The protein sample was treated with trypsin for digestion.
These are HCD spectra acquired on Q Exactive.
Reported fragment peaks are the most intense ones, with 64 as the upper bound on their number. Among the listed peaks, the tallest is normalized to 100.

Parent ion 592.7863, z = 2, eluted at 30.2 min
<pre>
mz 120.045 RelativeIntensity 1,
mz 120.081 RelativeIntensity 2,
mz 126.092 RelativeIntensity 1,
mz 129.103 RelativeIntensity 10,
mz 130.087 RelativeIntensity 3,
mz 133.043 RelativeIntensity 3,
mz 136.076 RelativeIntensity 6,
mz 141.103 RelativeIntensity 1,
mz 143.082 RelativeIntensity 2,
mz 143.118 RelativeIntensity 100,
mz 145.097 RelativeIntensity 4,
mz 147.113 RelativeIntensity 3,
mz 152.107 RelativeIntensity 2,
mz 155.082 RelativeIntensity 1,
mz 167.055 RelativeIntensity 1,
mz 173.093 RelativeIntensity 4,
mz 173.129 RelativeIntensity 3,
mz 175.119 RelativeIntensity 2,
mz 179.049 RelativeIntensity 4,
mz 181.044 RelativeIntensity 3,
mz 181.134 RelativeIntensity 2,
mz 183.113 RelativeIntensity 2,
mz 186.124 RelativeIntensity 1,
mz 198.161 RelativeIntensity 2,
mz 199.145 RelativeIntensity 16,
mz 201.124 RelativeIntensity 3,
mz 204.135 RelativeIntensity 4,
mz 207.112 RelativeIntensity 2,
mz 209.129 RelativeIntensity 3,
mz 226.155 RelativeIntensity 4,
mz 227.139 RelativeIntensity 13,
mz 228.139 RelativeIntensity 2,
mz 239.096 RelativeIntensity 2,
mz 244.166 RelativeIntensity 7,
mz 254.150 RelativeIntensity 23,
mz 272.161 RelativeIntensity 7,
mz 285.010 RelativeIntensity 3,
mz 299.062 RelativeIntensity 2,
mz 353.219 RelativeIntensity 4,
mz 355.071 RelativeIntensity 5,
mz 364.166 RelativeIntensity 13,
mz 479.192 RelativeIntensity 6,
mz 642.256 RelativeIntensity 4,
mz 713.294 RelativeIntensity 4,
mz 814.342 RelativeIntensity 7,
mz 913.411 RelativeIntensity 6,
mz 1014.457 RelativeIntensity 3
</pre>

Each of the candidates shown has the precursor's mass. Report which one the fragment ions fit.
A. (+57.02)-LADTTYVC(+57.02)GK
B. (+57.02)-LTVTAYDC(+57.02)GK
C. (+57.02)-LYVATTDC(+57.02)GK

Option: B; peptide: (+57.02)-LTVTAYDC(+57.02)GK.

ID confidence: 90%
Fragment assignments: 129.103 is y1-H2O, 130.087 is y1-NH3, 133.043 is C(cam) immonium, 136.076 is Y immonium, 143.118 is a1, 145.097 is internal TA-CO, 147.113 is y1, 155.082 is internal TA-H2O, 173.093 is internal TA, 173.129 is internal TV-CO, 183.113 is internal TV-H2O, 186.124 is y2-H2O, 201.124 is internal TV, 204.135 is y2, 244.166 is a2, 254.150 is b2-H2O, 272.161 is b2, 353.219 is b3-H2O, 364.166 is y3, 479.192 is y4, 642.256 is y5, 713.294 is y6, 814.342 is y7, 913.411 is y8, 1014.457 is y9